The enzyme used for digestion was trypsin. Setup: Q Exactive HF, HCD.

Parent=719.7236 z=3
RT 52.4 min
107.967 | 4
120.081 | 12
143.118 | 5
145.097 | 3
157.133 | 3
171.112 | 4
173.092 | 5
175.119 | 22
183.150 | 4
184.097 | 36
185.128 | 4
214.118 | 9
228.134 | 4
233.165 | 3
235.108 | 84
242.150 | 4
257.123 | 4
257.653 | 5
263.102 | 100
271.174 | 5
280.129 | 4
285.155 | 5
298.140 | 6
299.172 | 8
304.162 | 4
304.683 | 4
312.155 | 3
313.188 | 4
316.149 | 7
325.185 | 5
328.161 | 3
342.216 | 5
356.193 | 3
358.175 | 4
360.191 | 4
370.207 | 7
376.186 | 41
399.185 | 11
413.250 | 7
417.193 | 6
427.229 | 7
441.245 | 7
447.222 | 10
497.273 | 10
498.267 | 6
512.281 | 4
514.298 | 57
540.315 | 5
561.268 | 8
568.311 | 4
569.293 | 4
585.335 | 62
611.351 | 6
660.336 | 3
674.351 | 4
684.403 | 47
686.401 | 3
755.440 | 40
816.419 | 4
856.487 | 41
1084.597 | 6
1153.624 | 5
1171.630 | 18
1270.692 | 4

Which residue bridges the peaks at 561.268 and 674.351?
The spacing of 113.083 matches leucine or isoleucine (L/I), whose residue mass is 113.084.

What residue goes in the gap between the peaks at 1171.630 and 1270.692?
The difference is 99.062, which corresponds to valine (V), residue mass 99.068.

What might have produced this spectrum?
DFLAGGIAAAVSK(+100.02)TAVAPIER
Probability correct: 0.99
Competing matches: nothing close

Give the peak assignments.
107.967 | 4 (none)
120.081 | 12 (imm F)
143.118 | 5 (GI-28 internal)
145.097 | 3 (TA-28 internal)
157.133 | 3 (LA-28 internal)
171.112 | 4 (GI internal)
173.092 | 5 (TA internal)
175.119 | 22 (y1)
183.150 | 4 (none)
184.097 | 36 (none)
185.128 | 4 (LA internal)
214.118 | 9 (AAA internal)
228.134 | 4 (GGI internal)
233.165 | 3 (none)
235.108 | 84 (a2)
242.150 | 4 (LAG internal)
257.123 | 4 (none)
257.653 | 5 (y4^2)
263.102 | 100 (b2)
271.174 | 5 (none)
280.129 | 4 (none)
285.155 | 5 (none)
298.140 | 6 (SK(+100.02)-18 internal)
299.172 | 8 (LAGG internal)
304.162 | 4 (y2)
304.683 | 4 (none)
312.155 | 3 (none)
313.188 | 4 (GIAA internal)
316.149 | 7 (SK(+100.02) internal)
325.185 | 5 (none)
328.161 | 3 (none)
342.216 | 5 (none)
356.193 | 3 (none)
358.175 | 4 (b3-18)
360.191 | 4 (none)
370.207 | 7 (none)
376.186 | 41 (b3)
399.185 | 11 (none)
413.250 | 7 (none)
417.193 | 6 (none)
427.229 | 7 (none)
441.245 | 7 (none)
447.222 | 10 (b4)
497.273 | 10 (y4-17)
498.267 | 6 (none)
512.281 | 4 (none)
514.298 | 57 (y4)
540.315 | 5 (none)
561.268 | 8 (b6)
568.311 | 4 (y5-17)
569.293 | 4 (none)
585.335 | 62 (y5)
611.351 | 6 (none)
660.336 | 3 (none)
674.351 | 4 (b7)
684.403 | 47 (y6)
686.401 | 3 (none)
755.440 | 40 (y7)
816.419 | 4 (b9)
856.487 | 41 (y8)
1084.597 | 6 (y9)
1153.624 | 5 (y10-18)
1171.630 | 18 (y10)
1270.692 | 4 (y11)

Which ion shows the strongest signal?
Ion b2 is the peak at m/z 263.102: the first 2 residues (DF), charge 1+.

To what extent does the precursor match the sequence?
The theoretical m/z is 719.7232, which gives an error of +0.6 ppm.

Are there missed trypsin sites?
The peptide contains none.

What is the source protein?
ADP/ATP translocase 1 (Slc25a4, P48962), residues 11 to 31.